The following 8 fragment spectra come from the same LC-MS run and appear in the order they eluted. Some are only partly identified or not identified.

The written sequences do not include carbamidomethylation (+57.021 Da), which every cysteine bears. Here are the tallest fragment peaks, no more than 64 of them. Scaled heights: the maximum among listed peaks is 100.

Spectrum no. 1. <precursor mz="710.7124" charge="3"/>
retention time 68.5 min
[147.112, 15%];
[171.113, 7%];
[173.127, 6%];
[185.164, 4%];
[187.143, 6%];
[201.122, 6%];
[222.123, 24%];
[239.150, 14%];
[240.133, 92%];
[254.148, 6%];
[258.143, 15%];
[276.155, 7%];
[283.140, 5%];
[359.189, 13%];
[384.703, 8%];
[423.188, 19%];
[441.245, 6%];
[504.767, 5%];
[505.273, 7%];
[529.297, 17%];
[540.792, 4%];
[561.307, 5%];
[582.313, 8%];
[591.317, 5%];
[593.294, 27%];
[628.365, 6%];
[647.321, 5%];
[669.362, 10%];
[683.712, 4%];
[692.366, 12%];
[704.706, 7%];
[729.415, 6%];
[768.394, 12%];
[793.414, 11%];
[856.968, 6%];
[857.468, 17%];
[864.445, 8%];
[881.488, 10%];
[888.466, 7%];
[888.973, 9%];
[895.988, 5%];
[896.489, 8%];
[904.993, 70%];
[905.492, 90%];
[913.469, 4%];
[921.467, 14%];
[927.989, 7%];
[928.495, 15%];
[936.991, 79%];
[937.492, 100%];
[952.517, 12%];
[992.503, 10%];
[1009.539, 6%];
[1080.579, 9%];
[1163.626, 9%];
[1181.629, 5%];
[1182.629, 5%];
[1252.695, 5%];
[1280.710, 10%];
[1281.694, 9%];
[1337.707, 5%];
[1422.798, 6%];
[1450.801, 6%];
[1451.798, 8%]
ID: Q(deam)KPGQSRLELAGATVGIM(ox)EK (75%); else QKPGQ(deam)SRLELAGATVGIM(ox)EK (20%)
What each peak is, assuming the first:
[147.112, 15%] "y(1)";
[171.113, 7%] "?";
[173.127, 6%] "?";
[185.164, 4%] "?";
[187.143, 6%] "?";
[201.122, 6%] "?";
[222.123, 24%] "?";
[239.150, 14%] "?";
[240.133, 92%] "b(2)-18";
[254.148, 6%] "?";
[258.143, 15%] "b(2)";
[276.155, 7%] "y(2)";
[283.140, 5%] "internal-PGQ";
[359.189, 13%] "y(3)-64";
[384.703, 8%] "?";
[423.188, 19%] "y(3)";
[441.245, 6%] "?";
[504.767, 5%] "?";
[505.273, 7%] "?";
[529.297, 17%] "y(5)-64";
[540.792, 4%] "?";
[561.307, 5%] "?";
[582.313, 8%] "?";
[591.317, 5%] "?";
[593.294, 27%] "y(5)";
[628.365, 6%] "y(6)-64";
[647.321, 5%] "?";
[669.362, 10%] "b(13)(2+)";
[683.712, 4%] "?";
[692.366, 12%] "y(6)";
[704.706, 7%] "parent-18(3+)";
[729.415, 6%] "y(7)-64";
[768.394, 12%] "?";
[793.414, 11%] "y(7)";
[856.968, 6%] "?";
[857.468, 17%] "y(9)-64";
[864.445, 8%] "y(8)";
[881.488, 10%] "?";
[888.466, 7%] "y(17)(2+)";
[888.973, 9%] "y(17)(2+) isotope";
[895.988, 5%] "?";
[896.489, 8%] "b(8)";
[904.993, 70%] "y(18)-64(2+)";
[905.492, 90%] "y(18)-64(2+) isotope";
[913.469, 4%] "?";
[921.467, 14%] "y(9)";
[927.989, 7%] "b(18)(2+)";
[928.495, 15%] "b(18)(2+) isotope";
[936.991, 79%] "y(18)(2+)";
[937.492, 100%] "y(18)(2+) isotope";
[952.517, 12%] "?";
[992.503, 10%] "y(10)";
[1009.539, 6%] "?";
[1080.579, 9%] "?";
[1163.626, 9%] "?";
[1181.629, 5%] "?";
[1182.629, 5%] "?";
[1252.695, 5%] "?";
[1280.710, 10%] "?";
[1281.694, 9%] "?";
[1337.707, 5%] "b(13)";
[1422.798, 6%] "?";
[1450.801, 6%] "?";
[1451.798, 8%] "?"

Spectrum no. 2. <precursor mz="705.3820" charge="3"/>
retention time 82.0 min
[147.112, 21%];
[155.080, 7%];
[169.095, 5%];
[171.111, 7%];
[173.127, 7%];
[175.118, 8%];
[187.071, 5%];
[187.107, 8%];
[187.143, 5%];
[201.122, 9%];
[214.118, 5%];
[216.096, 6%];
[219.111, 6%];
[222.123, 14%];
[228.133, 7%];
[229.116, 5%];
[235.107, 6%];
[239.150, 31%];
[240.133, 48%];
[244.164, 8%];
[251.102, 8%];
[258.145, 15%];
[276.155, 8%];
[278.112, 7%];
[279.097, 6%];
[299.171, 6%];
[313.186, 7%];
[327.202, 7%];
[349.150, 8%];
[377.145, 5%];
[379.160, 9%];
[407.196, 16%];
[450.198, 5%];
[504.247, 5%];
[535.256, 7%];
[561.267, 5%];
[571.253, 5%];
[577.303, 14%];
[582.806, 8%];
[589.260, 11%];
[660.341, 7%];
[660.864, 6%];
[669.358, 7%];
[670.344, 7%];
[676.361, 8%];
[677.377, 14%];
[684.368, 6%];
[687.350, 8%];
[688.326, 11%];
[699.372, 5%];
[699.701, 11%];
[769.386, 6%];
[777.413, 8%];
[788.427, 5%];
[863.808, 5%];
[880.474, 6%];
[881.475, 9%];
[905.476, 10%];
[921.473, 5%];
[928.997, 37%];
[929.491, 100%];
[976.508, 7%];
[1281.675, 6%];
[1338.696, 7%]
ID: QKPGQ(deam)SRLELAGATVGIMEK (30%); else Q(deam)KPGQSRLELAGATVGIMEK (20%); else QKPGQSRLELAGATVGIMEK via the M+1 peak (20%)
What each peak is, assuming the first:
[147.112, 21%] "y(1)";
[155.080, 7%] "internal-PG";
[169.095, 5%] "b(3)-17(2+)";
[171.111, 7%] "internal-GI";
[173.127, 7%] "internal-TV-28";
[175.118, 8%] "?";
[187.071, 5%] "internal-GQ(deam)";
[187.107, 8%] "?";
[187.143, 5%] "?";
[201.122, 9%] "internal-TV";
[214.118, 5%] "?";
[216.096, 6%] "?";
[219.111, 6%] "?";
[222.123, 14%] "?";
[228.133, 7%] "?";
[229.116, 5%] "?";
[235.107, 6%] "?";
[239.150, 31%] "b(2)-18";
[240.133, 48%] "b(2)-17";
[244.164, 8%] "?";
[251.102, 8%] "?";
[258.145, 15%] "y(2)-18";
[276.155, 8%] "y(2)";
[278.112, 7%] "?";
[279.097, 6%] "?";
[299.171, 6%] "?";
[313.186, 7%] "internal-LAGA";
[327.202, 7%] "?";
[349.150, 8%] "?";
[377.145, 5%] "?";
[379.160, 9%] "?";
[407.196, 16%] "y(3)";
[450.198, 5%] "?";
[504.247, 5%] "?";
[535.256, 7%] "?";
[561.267, 5%] "?";
[571.253, 5%] "?";
[577.303, 14%] "y(5)";
[582.806, 8%] "?";
[589.260, 11%] "?";
[660.341, 7%] "?";
[660.864, 6%] "?";
[669.358, 7%] "b(13)(2+)";
[670.344, 7%] "?";
[676.361, 8%] "y(6)";
[677.377, 14%] "?";
[684.368, 6%] "?";
[687.350, 8%] "?";
[688.326, 11%] "?";
[699.372, 5%] "parent-18(3+)";
[699.701, 11%] "parent-17(3+)";
[769.386, 6%] "?";
[777.413, 8%] "y(7)";
[788.427, 5%] "?";
[863.808, 5%] "?";
[880.474, 6%] "?";
[881.475, 9%] "?";
[905.476, 10%] "y(9)";
[921.473, 5%] "?";
[928.997, 37%] "?";
[929.491, 100%] "y(18)(2+)";
[976.508, 7%] "y(10)";
[1281.675, 6%] "?";
[1338.696, 7%] "?"

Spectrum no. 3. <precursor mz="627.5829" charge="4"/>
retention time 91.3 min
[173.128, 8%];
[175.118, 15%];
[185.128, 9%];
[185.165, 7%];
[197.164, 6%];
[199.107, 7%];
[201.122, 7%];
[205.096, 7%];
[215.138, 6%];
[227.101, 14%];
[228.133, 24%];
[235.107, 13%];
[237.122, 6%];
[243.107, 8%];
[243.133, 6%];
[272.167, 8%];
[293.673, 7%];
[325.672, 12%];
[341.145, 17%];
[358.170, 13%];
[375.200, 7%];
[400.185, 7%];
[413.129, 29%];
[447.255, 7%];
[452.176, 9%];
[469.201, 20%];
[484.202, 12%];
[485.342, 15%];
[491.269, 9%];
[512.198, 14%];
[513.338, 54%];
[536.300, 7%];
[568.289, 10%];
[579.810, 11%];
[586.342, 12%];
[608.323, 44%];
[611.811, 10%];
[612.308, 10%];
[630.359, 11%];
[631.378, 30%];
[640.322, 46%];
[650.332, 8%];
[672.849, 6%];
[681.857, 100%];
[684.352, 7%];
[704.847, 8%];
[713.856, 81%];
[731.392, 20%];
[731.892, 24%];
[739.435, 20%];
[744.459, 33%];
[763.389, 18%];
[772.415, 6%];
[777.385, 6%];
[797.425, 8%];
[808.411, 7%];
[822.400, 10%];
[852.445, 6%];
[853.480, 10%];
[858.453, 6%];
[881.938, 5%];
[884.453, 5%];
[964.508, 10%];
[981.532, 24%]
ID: KITGLPENQVFGSGTVLDTARM(ox)R via the M+1 peak (90%)
Monoisotopic mass: 2505.3010 Da
Bonds covered: 10 of 22
What each peak is:
[173.128, 8%] "?";
[175.118, 15%] "y(1)";
[185.128, 9%] "?";
[185.165, 7%] "?";
[197.164, 6%] "?";
[199.107, 7%] "?";
[201.122, 7%] "?";
[205.096, 7%] "?";
[215.138, 6%] "?";
[227.101, 14%] "?";
[228.133, 24%] "?";
[235.107, 13%] "?";
[237.122, 6%] "?";
[243.107, 8%] "?";
[243.133, 6%] "?";
[272.167, 8%] "?";
[293.673, 7%] "y(5)-64(2+)";
[325.672, 12%] "y(5)(2+)";
[341.145, 17%] "internal-PEN";
[358.170, 13%] "?";
[375.200, 7%] "internal-QVF";
[400.185, 7%] "?";
[413.129, 29%] "?";
[447.255, 7%] "?";
[452.176, 9%] "?";
[469.201, 20%] "internal-PENQ";
[484.202, 12%] "?";
[485.342, 15%] "a(5)";
[491.269, 9%] "b(9)(2+)";
[512.198, 14%] "?";
[513.338, 54%] "b(5)";
[536.300, 7%] "y(10)-64(2+)";
[568.289, 10%] "y(10)(2+)";
[579.810, 11%] "y(11)-64(2+)";
[586.342, 12%] "y(5)-64";
[608.323, 44%] "y(12)-64(2+)";
[611.811, 10%] "y(11)(2+)";
[612.308, 10%] "y(11)(2+) isotope";
[630.359, 11%] "?";
[631.378, 30%] "?";
[640.322, 46%] "y(12)(2+)";
[650.332, 8%] "y(5)";
[672.849, 6%] "?";
[681.857, 100%] "y(13)-64(2+)";
[684.352, 7%] "?";
[704.847, 8%] "y(13)-18(2+)";
[713.856, 81%] "y(13)(2+)";
[731.392, 20%] "y(14)-64(2+)";
[731.892, 24%] "y(14)-64(2+) isotope";
[739.435, 20%] "b(7)";
[744.459, 33%] "?";
[763.389, 18%] "y(14)(2+)";
[772.415, 6%] "?";
[777.385, 6%] "?";
[797.425, 8%] "?";
[808.411, 7%] "?";
[822.400, 10%] "?";
[852.445, 6%] "?";
[853.480, 10%] "b(8)";
[858.453, 6%] "?";
[881.938, 5%] "?";
[884.453, 5%] "?";
[964.508, 10%] "b(9)-17";
[981.532, 24%] "b(9)"

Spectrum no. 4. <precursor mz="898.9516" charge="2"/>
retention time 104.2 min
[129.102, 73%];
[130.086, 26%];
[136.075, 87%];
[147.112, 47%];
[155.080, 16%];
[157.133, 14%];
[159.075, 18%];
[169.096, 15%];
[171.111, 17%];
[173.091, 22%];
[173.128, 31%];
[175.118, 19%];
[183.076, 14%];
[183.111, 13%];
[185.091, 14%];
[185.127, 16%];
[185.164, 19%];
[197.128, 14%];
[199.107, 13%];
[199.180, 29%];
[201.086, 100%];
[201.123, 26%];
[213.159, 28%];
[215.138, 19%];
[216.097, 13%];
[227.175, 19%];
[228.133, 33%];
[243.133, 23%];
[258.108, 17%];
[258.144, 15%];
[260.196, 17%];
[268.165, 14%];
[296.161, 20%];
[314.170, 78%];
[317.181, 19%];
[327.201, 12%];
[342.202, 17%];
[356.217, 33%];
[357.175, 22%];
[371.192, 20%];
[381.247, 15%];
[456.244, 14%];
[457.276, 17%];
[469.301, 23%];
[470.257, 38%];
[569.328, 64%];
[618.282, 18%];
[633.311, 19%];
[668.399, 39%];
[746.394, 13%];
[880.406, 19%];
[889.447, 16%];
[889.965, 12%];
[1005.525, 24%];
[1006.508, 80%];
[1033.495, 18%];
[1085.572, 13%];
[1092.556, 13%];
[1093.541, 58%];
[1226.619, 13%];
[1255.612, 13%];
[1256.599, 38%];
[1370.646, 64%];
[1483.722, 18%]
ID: Q(deam)ALINYSPYLEDQ(deam)IK (99%)
Monoisotopic mass: 1795.8880 Da
Bonds covered: 10 of 14
What each peak is:
[129.102, 73%] "y(1)-18";
[130.086, 26%] "y(1)-17";
[136.075, 87%] "imm Y";
[147.112, 47%] "y(1)";
[155.080, 16%] "?";
[157.133, 14%] "internal-AL-28";
[159.075, 18%] "?";
[169.096, 15%] "?";
[171.111, 17%] "?";
[173.091, 22%] "a(2)";
[173.128, 31%] "?";
[175.118, 19%] "?";
[183.076, 14%] "b(2)-18";
[183.111, 13%] "?";
[185.091, 14%] "internal-SP";
[185.127, 16%] "internal-AL";
[185.164, 19%] "?";
[197.128, 14%] "?";
[199.107, 13%] "?";
[199.180, 29%] "internal-LI-28";
[201.086, 100%] "b(2)";
[201.123, 26%] "?";
[213.159, 28%] "?";
[215.138, 19%] "internal-LE-28";
[216.097, 13%] "?";
[227.175, 19%] "internal-LI";
[228.133, 33%] "internal-IN";
[243.133, 23%] "internal-LE";
[258.108, 17%] "?";
[258.144, 15%] "?";
[260.196, 17%] "y(2)";
[268.165, 14%] "?";
[296.161, 20%] "b(3)-18";
[314.170, 78%] "b(3)";
[317.181, 19%] "?";
[327.201, 12%] "?";
[342.202, 17%] "?";
[356.217, 33%] "?";
[357.175, 22%] "?";
[371.192, 20%] "?";
[381.247, 15%] "?";
[456.244, 14%] "?";
[457.276, 17%] "?";
[469.301, 23%] "?";
[470.257, 38%] "?";
[569.328, 64%] "?";
[618.282, 18%] "?";
[633.311, 19%] "y(5)";
[668.399, 39%] "?";
[746.394, 13%] "y(6)";
[880.406, 19%] "?";
[889.447, 16%] "?";
[889.965, 12%] "?";
[1005.525, 24%] "?";
[1006.508, 80%] "y(8)";
[1033.495, 18%] "b(9)-18";
[1085.572, 13%] "?";
[1092.556, 13%] "?";
[1093.541, 58%] "y(9)";
[1226.619, 13%] "?";
[1255.612, 13%] "?";
[1256.599, 38%] "y(10)";
[1370.646, 64%] "y(11)";
[1483.722, 18%] "y(12)"

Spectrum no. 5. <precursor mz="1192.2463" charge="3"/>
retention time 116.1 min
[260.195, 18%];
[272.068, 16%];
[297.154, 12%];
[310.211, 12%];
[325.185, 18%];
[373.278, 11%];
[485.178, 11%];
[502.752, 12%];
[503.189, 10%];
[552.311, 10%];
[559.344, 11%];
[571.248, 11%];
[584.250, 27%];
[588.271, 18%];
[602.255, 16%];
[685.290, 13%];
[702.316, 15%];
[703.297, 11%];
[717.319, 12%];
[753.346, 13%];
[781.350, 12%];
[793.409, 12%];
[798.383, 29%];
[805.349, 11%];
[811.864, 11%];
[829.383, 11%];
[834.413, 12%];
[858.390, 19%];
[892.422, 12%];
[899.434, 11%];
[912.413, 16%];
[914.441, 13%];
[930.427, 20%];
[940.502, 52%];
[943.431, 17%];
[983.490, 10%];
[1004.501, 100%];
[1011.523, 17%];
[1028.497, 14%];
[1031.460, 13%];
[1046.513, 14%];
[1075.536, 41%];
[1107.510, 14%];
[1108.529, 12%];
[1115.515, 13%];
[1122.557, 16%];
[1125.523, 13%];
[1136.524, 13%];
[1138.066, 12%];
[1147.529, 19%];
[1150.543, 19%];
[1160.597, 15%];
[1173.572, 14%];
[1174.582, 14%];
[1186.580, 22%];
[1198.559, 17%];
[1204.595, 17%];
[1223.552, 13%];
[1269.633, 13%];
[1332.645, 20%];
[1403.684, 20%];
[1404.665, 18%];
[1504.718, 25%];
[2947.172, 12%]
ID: ECVNVTINPTQFN(deam)PVQNLTAEQAPNSM(ox)DAILK via the M+1 peak (70%); else ECVNVTINPTQ(deam)FNPVQNLTAEQAPNSM(ox)DAILK via the M+1 peak (20%)
What each peak is, assuming the first:
[260.195, 18%] "y(2)";
[272.068, 16%] "b(2)-18";
[297.154, 12%] "internal-QAP";
[310.211, 12%] "?";
[325.185, 18%] "internal-INP";
[373.278, 11%] "y(3)";
[485.178, 11%] "b(4)-18";
[502.752, 12%] "y(9)(2+)";
[503.189, 10%] "b(4)";
[552.311, 10%] "internal-PVQNL";
[559.344, 11%] "y(5)";
[571.248, 11%] "?";
[584.250, 27%] "b(5)-18";
[588.271, 18%] "?";
[602.255, 16%] "b(5)";
[685.290, 13%] "b(6)-18";
[702.316, 15%] "?";
[703.297, 11%] "b(6)";
[717.319, 12%] "?";
[753.346, 13%] "?";
[781.350, 12%] "?";
[793.409, 12%] "y(7)";
[798.383, 29%] "b(7)-18";
[805.349, 11%] "?";
[811.864, 11%] "?";
[829.383, 11%] "?";
[834.413, 12%] "?";
[858.390, 19%] "?";
[892.422, 12%] "?";
[899.434, 11%] "?";
[912.413, 16%] "b(8)-18";
[914.441, 13%] "?";
[930.427, 20%] "b(8)";
[940.502, 52%] "y(9)-64";
[943.431, 17%] "?";
[983.490, 10%] "?";
[1004.501, 100%] "y(9)";
[1011.523, 17%] "?";
[1028.497, 14%] "?";
[1031.460, 13%] "?";
[1046.513, 14%] "?";
[1075.536, 41%] "y(10)";
[1107.510, 14%] "?";
[1108.529, 12%] "?";
[1115.515, 13%] "?";
[1122.557, 16%] "?";
[1125.523, 13%] "?";
[1136.524, 13%] "?";
[1138.066, 12%] "?";
[1147.529, 19%] "?";
[1150.543, 19%] "y(21)-18(2+)";
[1160.597, 15%] "?";
[1173.572, 14%] "?";
[1174.582, 14%] "?";
[1186.580, 22%] "y(11)-17";
[1198.559, 17%] "?";
[1204.595, 17%] "?";
[1223.552, 13%] "?";
[1269.633, 13%] "?";
[1332.645, 20%] "y(12)";
[1403.684, 20%] "y(13)";
[1404.665, 18%] "?";
[1504.718, 25%] "y(14)";
[2947.172, 12%] "?"

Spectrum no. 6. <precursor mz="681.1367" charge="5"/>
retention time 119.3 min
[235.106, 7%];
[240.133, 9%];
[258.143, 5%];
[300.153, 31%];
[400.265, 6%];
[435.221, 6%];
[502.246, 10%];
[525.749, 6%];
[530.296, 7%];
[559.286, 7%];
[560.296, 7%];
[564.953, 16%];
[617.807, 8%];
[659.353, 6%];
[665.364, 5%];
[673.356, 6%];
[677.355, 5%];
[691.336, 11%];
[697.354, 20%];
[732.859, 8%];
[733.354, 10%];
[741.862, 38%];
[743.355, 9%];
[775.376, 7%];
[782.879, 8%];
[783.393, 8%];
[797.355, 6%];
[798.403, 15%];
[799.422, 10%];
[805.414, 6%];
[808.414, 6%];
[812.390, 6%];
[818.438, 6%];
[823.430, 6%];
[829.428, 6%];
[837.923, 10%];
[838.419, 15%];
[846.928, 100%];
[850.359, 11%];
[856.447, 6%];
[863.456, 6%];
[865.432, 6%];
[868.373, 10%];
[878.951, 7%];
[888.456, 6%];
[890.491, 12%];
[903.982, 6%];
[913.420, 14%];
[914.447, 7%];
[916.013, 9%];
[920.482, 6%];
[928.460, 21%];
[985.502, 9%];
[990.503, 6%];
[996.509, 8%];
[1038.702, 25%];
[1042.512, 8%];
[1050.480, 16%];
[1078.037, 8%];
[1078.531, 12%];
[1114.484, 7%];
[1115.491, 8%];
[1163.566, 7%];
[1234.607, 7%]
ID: GSLAM(ox)SAYAYTIADLYPITFALHTDHCPRK via the M+2 peak (99%)
Monoisotopic mass: 3398.6428 Da
Bonds covered: 18 of 29
What each peak is:
[235.106, 7%] "internal-AY";
[240.133, 9%] "b(3)-18";
[258.143, 5%] "b(3)";
[300.153, 31%] "internal-IAD";
[400.265, 6%] "y(3)";
[435.221, 6%] "?";
[502.246, 10%] "?";
[525.749, 6%] "y(8)(2+)";
[530.296, 7%] "internal-PITFA";
[559.286, 7%] "?";
[560.296, 7%] "y(4)";
[564.953, 16%] "y(14)(3+)";
[617.807, 8%] "y(10)(2+)";
[659.353, 6%] "?";
[665.364, 5%] "?";
[673.356, 6%] "?";
[677.355, 5%] "?";
[691.336, 11%] "y(11)(2+)";
[697.354, 20%] "y(5)";
[732.859, 8%] "y(12)-18(2+)";
[733.354, 10%] "y(12)-17(2+)";
[741.862, 38%] "y(12)(2+)";
[743.355, 9%] "?";
[775.376, 7%] "?";
[782.879, 8%] "?";
[783.393, 8%] "?";
[797.355, 6%] "b(8)";
[798.403, 15%] "y(13)(2+)";
[799.422, 10%] "?";
[805.414, 6%] "?";
[808.414, 6%] "?";
[812.390, 6%] "y(6)";
[818.438, 6%] "?";
[823.430, 6%] "?";
[829.428, 6%] "?";
[837.923, 10%] "y(14)-18(2+)";
[838.419, 15%] "y(14)-17(2+)";
[846.928, 100%] "y(14)(2+)";
[850.359, 11%] "b(9)-18";
[856.447, 6%] "?";
[863.456, 6%] "?";
[865.432, 6%] "?";
[868.373, 10%] "b(9)";
[878.951, 7%] "?";
[888.456, 6%] "?";
[890.491, 12%] "?";
[903.982, 6%] "?";
[913.420, 14%] "y(7)";
[914.447, 7%] "?";
[916.013, 9%] "?";
[920.482, 6%] "?";
[928.460, 21%] "y(15)(2+)";
[985.502, 9%] "?";
[990.503, 6%] "?";
[996.509, 8%] "?";
[1038.702, 25%] "?";
[1042.512, 8%] "y(17)(2+)";
[1050.480, 16%] "y(8)";
[1078.037, 8%] "y(18)(2+)";
[1078.531, 12%] "y(18)(2+) isotope";
[1114.484, 7%] "b(11)-18";
[1115.491, 8%] "b(11)-18 isotope";
[1163.566, 7%] "y(9)";
[1234.607, 7%] "y(10)"

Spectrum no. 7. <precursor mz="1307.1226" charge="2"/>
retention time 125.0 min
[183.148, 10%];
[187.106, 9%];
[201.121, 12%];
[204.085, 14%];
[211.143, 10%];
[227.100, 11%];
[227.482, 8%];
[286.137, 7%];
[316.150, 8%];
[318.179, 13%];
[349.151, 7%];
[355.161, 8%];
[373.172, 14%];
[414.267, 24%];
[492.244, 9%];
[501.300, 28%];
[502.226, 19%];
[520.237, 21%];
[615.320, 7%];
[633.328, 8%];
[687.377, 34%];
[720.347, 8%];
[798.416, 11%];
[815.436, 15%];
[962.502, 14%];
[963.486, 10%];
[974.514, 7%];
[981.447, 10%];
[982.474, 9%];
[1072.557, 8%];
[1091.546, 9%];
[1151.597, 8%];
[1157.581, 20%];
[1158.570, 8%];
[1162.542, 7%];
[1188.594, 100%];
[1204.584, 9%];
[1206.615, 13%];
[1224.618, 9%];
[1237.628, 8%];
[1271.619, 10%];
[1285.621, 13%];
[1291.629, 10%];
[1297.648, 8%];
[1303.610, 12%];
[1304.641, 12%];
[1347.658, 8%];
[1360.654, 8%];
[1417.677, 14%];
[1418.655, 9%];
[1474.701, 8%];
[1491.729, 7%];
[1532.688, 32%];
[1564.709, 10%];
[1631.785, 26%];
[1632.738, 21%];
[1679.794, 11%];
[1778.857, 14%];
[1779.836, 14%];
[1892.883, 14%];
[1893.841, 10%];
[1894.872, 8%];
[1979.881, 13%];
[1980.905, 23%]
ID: SDIGFLSNFVDNDPEFQWSGPIK via the M+1 peak (98%)
Monoisotopic mass: 2611.2231 Da
Bonds covered: 17 of 22
What each peak is:
[183.148, 10%] "internal-PI-28";
[187.106, 9%] "?";
[201.121, 12%] "internal-LS";
[204.085, 14%] "?";
[211.143, 10%] "internal-PI";
[227.100, 11%] "internal-PE";
[227.482, 8%] "?";
[286.137, 7%] "internal-DIG";
[316.150, 8%] "b(3)";
[318.179, 13%] "internal-IGF";
[349.151, 7%] "internal-SNF";
[355.161, 8%] "b(4)-18";
[373.172, 14%] "b(4)";
[414.267, 24%] "y(4)";
[492.244, 9%] "a(5)";
[501.300, 28%] "y(5)";
[502.226, 19%] "b(5)-18";
[520.237, 21%] "b(5)";
[615.320, 7%] "b(6)-18";
[633.328, 8%] "b(6)";
[687.377, 34%] "y(6)";
[720.347, 8%] "b(7)";
[798.416, 11%] "y(7)-17";
[815.436, 15%] "y(7)";
[962.502, 14%] "y(8)";
[963.486, 10%] "?";
[974.514, 7%] "?";
[981.447, 10%] "y(17)-18(2+)";
[982.474, 9%] "?";
[1072.557, 8%] "?";
[1091.546, 9%] "y(9)";
[1151.597, 8%] "?";
[1157.581, 20%] "?";
[1158.570, 8%] "?";
[1162.542, 7%] "?";
[1188.594, 100%] "y(10)";
[1204.584, 9%] "?";
[1206.615, 13%] "?";
[1224.618, 9%] "?";
[1237.628, 8%] "?";
[1271.619, 10%] "?";
[1285.621, 13%] "y(11)-18";
[1291.629, 10%] "?";
[1297.648, 8%] "?";
[1303.610, 12%] "y(11)";
[1304.641, 12%] "?";
[1347.658, 8%] "?";
[1360.654, 8%] "?";
[1417.677, 14%] "y(12)";
[1418.655, 9%] "?";
[1474.701, 8%] "?";
[1491.729, 7%] "?";
[1532.688, 32%] "y(13)";
[1564.709, 10%] "?";
[1631.785, 26%] "y(14)";
[1632.738, 21%] "b(15)-18";
[1679.794, 11%] "?";
[1778.857, 14%] "y(15)";
[1779.836, 14%] "?";
[1892.883, 14%] "y(16)";
[1893.841, 10%] "?";
[1894.872, 8%] "?";
[1979.881, 13%] "y(17)";
[1980.905, 23%] "?"

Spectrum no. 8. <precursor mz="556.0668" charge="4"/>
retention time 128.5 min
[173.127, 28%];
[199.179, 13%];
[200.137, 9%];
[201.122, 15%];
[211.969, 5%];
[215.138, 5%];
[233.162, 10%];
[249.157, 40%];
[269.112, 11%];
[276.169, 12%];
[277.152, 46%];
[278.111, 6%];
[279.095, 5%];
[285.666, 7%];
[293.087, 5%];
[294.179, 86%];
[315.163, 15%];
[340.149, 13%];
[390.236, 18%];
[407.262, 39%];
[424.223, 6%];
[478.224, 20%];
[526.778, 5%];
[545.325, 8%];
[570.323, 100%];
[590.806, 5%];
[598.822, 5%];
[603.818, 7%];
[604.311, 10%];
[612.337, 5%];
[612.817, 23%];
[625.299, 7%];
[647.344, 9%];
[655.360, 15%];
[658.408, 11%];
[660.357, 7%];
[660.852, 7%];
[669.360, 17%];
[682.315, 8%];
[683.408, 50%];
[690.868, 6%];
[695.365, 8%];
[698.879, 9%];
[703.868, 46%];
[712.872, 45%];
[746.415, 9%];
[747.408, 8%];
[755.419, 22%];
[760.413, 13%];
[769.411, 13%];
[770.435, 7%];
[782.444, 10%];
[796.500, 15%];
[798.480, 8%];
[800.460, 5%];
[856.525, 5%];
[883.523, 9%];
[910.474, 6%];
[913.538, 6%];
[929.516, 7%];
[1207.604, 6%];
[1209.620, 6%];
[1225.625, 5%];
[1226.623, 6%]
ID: KADYFGLTRATLSLIYLFK via the M+1 peak (99%)
Monoisotopic mass: 2219.2354 Da
Bonds covered: 13 of 18
What each peak is:
[173.127, 28%] "internal-LS-28";
[199.179, 13%] "?";
[200.137, 9%] "b(2)";
[201.122, 15%] "internal-LS";
[211.969, 5%] "?";
[215.138, 5%] "internal-LT";
[233.162, 10%] "?";
[249.157, 40%] "?";
[269.112, 11%] "?";
[276.169, 12%] "y(2)-18";
[277.152, 46%] "y(2)-17";
[278.111, 6%] "?";
[279.095, 5%] "internal-DY";
[285.666, 7%] "y(4)(2+)";
[293.087, 5%] "?";
[294.179, 86%] "y(2)";
[315.163, 15%] "b(3)";
[340.149, 13%] "?";
[390.236, 18%] "y(3)-17";
[407.262, 39%] "y(3)";
[424.223, 6%] "internal-YLF";
[478.224, 20%] "b(4)";
[526.778, 5%] "b(9)(2+)";
[545.325, 8%] "?";
[570.323, 100%] "y(4)";
[590.806, 5%] "?";
[598.822, 5%] "?";
[603.818, 7%] "b(11)-18(2+)";
[604.311, 10%] "b(11)-17(2+)";
[612.337, 5%] "?";
[612.817, 23%] "b(11)(2+)";
[625.299, 7%] "b(5)";
[647.344, 9%] "?";
[655.360, 15%] "?";
[658.408, 11%] "?";
[660.357, 7%] "b(12)-18(2+)";
[660.852, 7%] "b(12)-17(2+)";
[669.360, 17%] "b(12)(2+)";
[682.315, 8%] "b(6)";
[683.408, 50%] "y(5)";
[690.868, 6%] "?";
[695.365, 8%] "?";
[698.879, 9%] "?";
[703.868, 46%] "b(13)-18(2+)";
[712.872, 45%] "b(13)(2+)";
[746.415, 9%] "?";
[747.408, 8%] "?";
[755.419, 22%] "?";
[760.413, 13%] "b(14)-18(2+)";
[769.411, 13%] "b(14)(2+)";
[770.435, 7%] "?";
[782.444, 10%] "?";
[796.500, 15%] "y(6)";
[798.480, 8%] "y(14)(2+)";
[800.460, 5%] "?";
[856.525, 5%] "?";
[883.523, 9%] "y(7)";
[910.474, 6%] "?";
[913.538, 6%] "?";
[929.516, 7%] "?";
[1207.604, 6%] "b(11)-17";
[1209.620, 6%] "?";
[1225.625, 5%] "?";
[1226.623, 6%] "?"

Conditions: The sample: organism: Homo sapiens; material: dental calculus (archaeological). Cleaved with trypsin. Fragmentation: HCD; instrument: Q Exactive Plus.